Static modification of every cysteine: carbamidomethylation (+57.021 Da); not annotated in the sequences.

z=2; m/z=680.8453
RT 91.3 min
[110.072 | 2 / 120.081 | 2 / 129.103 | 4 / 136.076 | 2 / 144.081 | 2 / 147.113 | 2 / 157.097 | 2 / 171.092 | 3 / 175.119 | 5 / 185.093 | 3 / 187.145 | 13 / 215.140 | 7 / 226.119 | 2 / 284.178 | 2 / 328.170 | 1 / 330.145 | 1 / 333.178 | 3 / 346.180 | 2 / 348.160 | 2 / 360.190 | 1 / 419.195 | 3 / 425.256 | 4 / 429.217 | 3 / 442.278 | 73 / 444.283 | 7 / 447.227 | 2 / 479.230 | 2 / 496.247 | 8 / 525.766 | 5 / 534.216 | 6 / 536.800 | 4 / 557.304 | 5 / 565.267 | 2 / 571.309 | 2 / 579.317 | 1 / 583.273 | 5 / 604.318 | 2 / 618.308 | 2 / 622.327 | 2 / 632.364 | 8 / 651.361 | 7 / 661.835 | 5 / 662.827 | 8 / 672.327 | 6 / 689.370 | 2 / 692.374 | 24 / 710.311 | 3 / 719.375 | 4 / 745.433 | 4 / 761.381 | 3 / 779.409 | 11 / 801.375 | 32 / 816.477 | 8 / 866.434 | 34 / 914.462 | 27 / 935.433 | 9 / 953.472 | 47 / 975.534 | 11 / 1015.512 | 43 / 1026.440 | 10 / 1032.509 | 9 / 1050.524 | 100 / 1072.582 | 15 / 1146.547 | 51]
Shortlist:
- TIMTIEDDPGLR, confident
Formula: C57H97N15O21S
Mass error: +4.1 ppm
Intensity explained: 41%
Bonds covered: 8 of 11
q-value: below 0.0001
Protein match: AP-1 complex subunit gamma (BN1205_098730, B6K954)
Protein positions: 295-306
Taxon: Toxoplasma gondii
Observed mass: 1359.676 Da
Fragment assignments:
- 175.12: y1
- 187.15: a2
- 215.14: b2
- 328.17: b3-H2O
- 346.18: b3
- 425.26: y4-NH3
- 429.22: b4-H2O
- 442.28: y4
- 447.23: b4
- 557.30: y5
- 565.27: y10-NH3++
- 672.33: y6
- 801.38: y7
- 914.46: y8
- 1015.51: y9
- 1146.55: y10

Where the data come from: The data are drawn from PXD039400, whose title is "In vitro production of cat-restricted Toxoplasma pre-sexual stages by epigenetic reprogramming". Organisms in this study: Homo sapiens and Toxoplasma gondii RH. Sample details: strain: RH AP2XII-1 mAID / AP2XI-2 mAID; material: infected human foreskin fibroblast cells; genotype: AP2XII-1 and AP2XI-2 conditional double knockdown (auxin-inducible degron); treatment: indole-3-acetic acid (AP2 depletion); time: 48 h; medium: DMEM with 10% fetal bovine serum. Protein digestion was performed with trypsin. The instrument was Q Exactive HF.